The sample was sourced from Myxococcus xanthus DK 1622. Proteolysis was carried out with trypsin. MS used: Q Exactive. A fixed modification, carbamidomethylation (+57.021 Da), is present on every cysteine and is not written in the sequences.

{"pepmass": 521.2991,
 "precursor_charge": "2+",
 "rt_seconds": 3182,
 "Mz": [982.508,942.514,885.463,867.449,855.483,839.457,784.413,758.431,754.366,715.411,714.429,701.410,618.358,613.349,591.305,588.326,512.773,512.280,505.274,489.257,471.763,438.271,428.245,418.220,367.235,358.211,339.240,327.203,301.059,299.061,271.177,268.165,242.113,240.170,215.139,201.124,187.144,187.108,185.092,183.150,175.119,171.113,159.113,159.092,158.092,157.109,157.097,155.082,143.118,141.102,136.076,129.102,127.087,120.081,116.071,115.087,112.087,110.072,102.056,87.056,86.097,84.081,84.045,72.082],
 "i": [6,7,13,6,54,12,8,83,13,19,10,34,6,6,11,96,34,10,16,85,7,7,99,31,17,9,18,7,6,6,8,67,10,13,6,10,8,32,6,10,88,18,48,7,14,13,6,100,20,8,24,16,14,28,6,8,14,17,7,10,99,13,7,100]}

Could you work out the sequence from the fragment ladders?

The 2+ precursor at m/z 521.2991 corresponds to a neutral mass of 1040.584 Da.

y ions in order from the C-terminus, measured from water plus a proton (19.018):
y1 175.119: +156.101 = R
y3 418.220: +243.101 = a mass that would fit D + Q, or E + N, or G + W
y4 489.257: +71.037 = A
y5 588.326: +99.069 = V
y6 701.410: +113.084 = L/I
y7 758.431: +57.021 = G
y8 855.483: +97.052 = P
y9 942.514: +87.031 = S
What remains between the final y ion and the whole peptide (MH+)? 99.08 = V

The steps fix VSPGLVA(243.101 Da)R, where a mass stands for residues that they leave open. Any L could be I.

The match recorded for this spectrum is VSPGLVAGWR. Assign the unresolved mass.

- GW: calculated 243.101, observed 243.101
Whole peptide: calculated 1040.577 Da, measured 1040.584.

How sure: highly likely
Interpreted peaks: 72.082 = imm V, 86.097 = imm L/I, 112.087 = imm R-NH3, 127.087 = int PG-CO, 143.118 = int GL-CO, 155.082 = int PG, 157.097 = int SP-CO, 157.109 = y1-H2O, 158.092 = y1-NH3, 159.092 = imm W, 159.113 = a2, 171.113 = int GL, 175.119 = y1, 185.092 = int SP, 187.108 = b2, 242.113 = int SPG, 268.165 = int PGL, 367.235 = int PGLV, 418.220 = y3, 428.245 = y8++, 438.271 = int PGLVA, 471.763 = y9++, 489.257 = y4, 588.326 = y5, 701.410 = y6, 758.431 = y7, 855.483 = y8, 942.514 = y9
Probable second peptide in the scan: RTWFYLR (2+), giving 591.305 = b4, 754.366 = b5, 784.413 = y5, 867.449 = b6, 885.463 = y6